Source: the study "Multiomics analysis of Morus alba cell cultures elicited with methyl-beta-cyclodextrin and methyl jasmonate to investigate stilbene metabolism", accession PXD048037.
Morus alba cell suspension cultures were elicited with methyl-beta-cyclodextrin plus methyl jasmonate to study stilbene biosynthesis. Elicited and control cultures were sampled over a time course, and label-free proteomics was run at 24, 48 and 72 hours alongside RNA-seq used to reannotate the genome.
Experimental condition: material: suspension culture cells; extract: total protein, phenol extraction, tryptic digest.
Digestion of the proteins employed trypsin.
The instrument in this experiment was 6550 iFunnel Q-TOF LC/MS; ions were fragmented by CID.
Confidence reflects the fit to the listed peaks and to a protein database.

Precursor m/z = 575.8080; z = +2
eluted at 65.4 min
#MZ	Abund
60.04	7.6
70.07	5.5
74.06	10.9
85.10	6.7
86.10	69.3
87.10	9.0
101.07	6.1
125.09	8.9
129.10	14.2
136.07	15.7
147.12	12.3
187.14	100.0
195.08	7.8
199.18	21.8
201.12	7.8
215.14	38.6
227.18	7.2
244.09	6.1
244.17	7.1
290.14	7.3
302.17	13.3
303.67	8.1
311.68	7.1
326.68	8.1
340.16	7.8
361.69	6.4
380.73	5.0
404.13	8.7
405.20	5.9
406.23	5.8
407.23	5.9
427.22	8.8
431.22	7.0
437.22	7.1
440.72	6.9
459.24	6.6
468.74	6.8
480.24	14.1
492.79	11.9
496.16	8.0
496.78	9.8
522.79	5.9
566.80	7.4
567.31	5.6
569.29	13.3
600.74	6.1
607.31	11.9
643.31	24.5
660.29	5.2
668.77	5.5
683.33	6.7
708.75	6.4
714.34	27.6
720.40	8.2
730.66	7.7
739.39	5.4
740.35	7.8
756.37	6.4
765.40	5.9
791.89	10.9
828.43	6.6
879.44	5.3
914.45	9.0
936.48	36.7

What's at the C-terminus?
Arginine [R].

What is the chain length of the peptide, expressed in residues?
Peptide length = 10 residues.

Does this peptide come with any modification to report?
No.

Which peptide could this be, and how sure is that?
TLSELGLFDR
Certainty: 0.95

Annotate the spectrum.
{"imm. S": 60.04, "a1": 74.06, "imm. L/I": 86.10, "a2": 187.14, "internal-LS": 201.12, "b2": 215.14, "y2": 290.14, "b3": 302.17, "b4": 431.22, "y3": 437.22, "y8^2+": 468.74, "parent-H2O^2+": 566.80, "parent-NH3^2+": 567.31, "y5": 607.31, "y6": 720.40, "y8": 936.48}
Likely co-fragmented peptide: IINEPTAASLAYGFEK/3 at m/z 575.30, with b2 227.18, y4 480.24, y5 643.31, y6 714.34, b7 739.39